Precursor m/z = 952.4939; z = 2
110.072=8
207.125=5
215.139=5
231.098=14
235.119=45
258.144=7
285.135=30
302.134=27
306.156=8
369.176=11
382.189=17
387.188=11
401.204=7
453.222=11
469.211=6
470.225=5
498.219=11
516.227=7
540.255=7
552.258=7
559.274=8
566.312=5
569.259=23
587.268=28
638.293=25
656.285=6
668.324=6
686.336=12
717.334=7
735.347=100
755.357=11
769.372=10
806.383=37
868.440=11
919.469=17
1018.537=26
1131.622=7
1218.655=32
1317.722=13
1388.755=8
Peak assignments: y5 = 638.293, y6 = 735.347, y7 = 806.383, y8 = 919.469, y9 = 1018.537, y10 = 1131.622, y10 2+ = 566.312, y11 = 1218.655, y12 = 1317.722, y13 = 1388.755, b4 = 387.188, b5 = 516.227, b6 = 587.268, b7 = 686.336, y6-H2O = 717.334, b4-H2O = 369.176, b5-H2O = 498.219, b6-H2O = 569.259, b7-H2O = 668.324, b8-H2O = 755.357, b9-H2O = 868.440, a3 = 258.144, a6 = 559.274, int PH-CO = 207.125, int IT = 215.139, int TE = 231.098, int PH = 235.119, int HF = 285.135, int TEA = 302.134, int APH = 306.156, int PHF = 382.189, int GITE = 401.204, int APHF = 453.222, Imm-H = 110.072
Ranking:
1. DGITEAVSIVLAPHFSTF, confident, 99%
Calculated monoisotopic mass: 1902.9727 Da
Error: +0.3 ppm
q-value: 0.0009
Observed mass: 1902.973 Da
Specificity: one end was not made by the enzyme

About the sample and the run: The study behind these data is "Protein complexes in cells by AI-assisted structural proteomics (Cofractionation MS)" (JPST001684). The sample material stems from Bacillus subtilis subsp. subtilis str. 168. Sample details: strain: 168. Digested with trypsin. Instrument for these spectra: Q Exactive.